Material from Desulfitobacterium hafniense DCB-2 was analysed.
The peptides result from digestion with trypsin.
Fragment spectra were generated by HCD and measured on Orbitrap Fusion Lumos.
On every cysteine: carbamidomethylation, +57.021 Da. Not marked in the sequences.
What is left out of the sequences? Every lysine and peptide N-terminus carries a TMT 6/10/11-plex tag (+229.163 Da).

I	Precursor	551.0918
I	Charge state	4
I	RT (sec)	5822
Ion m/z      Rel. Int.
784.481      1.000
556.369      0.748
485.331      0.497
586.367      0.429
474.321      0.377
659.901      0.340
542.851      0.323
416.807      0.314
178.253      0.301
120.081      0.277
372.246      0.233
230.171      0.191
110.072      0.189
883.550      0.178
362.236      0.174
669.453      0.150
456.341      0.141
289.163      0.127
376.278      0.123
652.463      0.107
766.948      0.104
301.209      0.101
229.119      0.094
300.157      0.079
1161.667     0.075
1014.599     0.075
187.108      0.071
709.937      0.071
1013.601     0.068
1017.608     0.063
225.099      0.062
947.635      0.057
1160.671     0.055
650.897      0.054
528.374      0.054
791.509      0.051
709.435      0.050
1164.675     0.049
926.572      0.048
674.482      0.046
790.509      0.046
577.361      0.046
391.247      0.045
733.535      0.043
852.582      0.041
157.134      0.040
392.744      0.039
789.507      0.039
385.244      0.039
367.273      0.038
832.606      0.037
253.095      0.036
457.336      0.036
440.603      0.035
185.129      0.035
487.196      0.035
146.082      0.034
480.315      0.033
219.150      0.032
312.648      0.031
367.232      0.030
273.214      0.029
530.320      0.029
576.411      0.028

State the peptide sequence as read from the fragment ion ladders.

The precursor appears at m/z 551.0918 with charge 4+; its neutral mass is 2200.338 Da.

Here is the y series, read from the C-terminus and starting from water plus a proton (19.018):
y1 376.278: +357.260 = K(+229.16)
y2 733.535: +357.257 = K(+229.16)
y3 832.606: +99.071 = V
y4 947.635: +115.029 = D
Step from the final y ion to the whole peptide (MH+): 1253.71 = a gap (residues unknown)

From a start of one proton (1.007), the b ions read from the N-terminal end:
b1 301.209: +300.202 = A with the terminal +229.16
b2 372.246: +71.037 = A
b3 485.331: +113.085 = L/I
b4 556.369: +71.038 = A
b5 669.453: +113.084 = L/I
b6 784.481: +115.028 = D
b7 883.550: +99.069 = V

Given the precursor mass, the b ion at 883.550 and the y ion at 947.635 break bonds that are 371.17 apart: a gap (residues unknown)

Together the steps give AALALDV[gap 371.17]DVKK, with each open stretch written as its mass. L = Leu or Ile.

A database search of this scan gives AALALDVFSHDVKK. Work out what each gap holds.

- FSH: calculated 371.159, observed 371.17
Whole peptide: calculated 2200.319 Da, measured 2200.338.

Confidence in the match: confident
Peak identities: 110.072 = Imm-H | 120.081 = Imm-F | 157.134 = internal AL-28 | 185.129 = internal AL | 225.099 = internal SH | 229.119 = internal LD | 230.171 = intact tag | 253.095 = internal HD | 273.214 = a1 | 300.157 = internal ALD | 301.209 = b1 | 362.236 = y5^3 | 367.273 = y2^2 | 372.246 = b2 | 376.278 = y1 | 391.247 = y6^3 | 416.807 = y3^2 | 457.336 = a3 | 474.321 = y4^2 | 485.331 = b3 | 487.196 = internal FSHD | 528.374 = a4 | 542.851 = y5^2 | 556.369 = b4 | 577.361 = y6-18^2 | 586.367 = y6^2 | 650.897 = y7-18^2 | 659.901 = y7^2 | 669.453 = b5 | 709.435 = y8^2 | 709.937 = y8^2 M+1 | 733.535 = y2 | 766.948 = y9^2 | 784.481 = b6 | 832.606 = y3 | 883.550 = b7 | 947.635 = y4